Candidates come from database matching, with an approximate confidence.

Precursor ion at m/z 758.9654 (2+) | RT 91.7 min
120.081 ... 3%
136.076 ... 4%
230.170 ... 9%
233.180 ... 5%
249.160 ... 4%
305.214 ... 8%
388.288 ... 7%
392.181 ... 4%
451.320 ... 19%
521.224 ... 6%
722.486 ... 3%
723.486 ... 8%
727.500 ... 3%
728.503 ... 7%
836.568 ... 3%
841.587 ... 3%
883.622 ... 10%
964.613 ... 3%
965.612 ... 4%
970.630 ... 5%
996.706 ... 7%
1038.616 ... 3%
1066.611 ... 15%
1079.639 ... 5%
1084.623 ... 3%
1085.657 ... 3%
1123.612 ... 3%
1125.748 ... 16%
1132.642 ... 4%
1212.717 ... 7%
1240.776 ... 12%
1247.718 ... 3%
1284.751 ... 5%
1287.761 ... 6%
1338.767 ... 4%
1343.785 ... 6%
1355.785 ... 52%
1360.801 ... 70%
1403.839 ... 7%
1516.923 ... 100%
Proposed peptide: YDLELK(tmtpro)K(tmtpro)
Chance of being right: 0.95
PTMs: a TMTpro tag on K6 and a TMTpro tag on K7 | Precursor mass error: +0.3 ppm | Bonds covered: 4 of 6 | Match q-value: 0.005 | Protein match: Small ribosomal subunit protein uS7m (Mrps7, Q5I0K8) | Order taken from the database: Y1-L3
Fragment matches: imm(Y) (136.076); tag ion (305.214); b3 (392.181); y1 (451.320); b4 (521.224); y2 (883.622); y3 (996.706); a6 (1038.616); b6 (1066.611); y4 (1125.748); precursor (1516.923)

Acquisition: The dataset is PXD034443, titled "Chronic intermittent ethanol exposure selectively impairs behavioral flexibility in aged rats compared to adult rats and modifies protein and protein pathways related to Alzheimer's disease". The origin of the sample is Rattus norvegicus. Sample details: material: hippocampus; time: young adult (8 weeks old at start); tmt mix: ethanol gavage and water gavage rats; fraction: 14. Protease for the digest: trypsin. Data acquired on Q Exactive HF.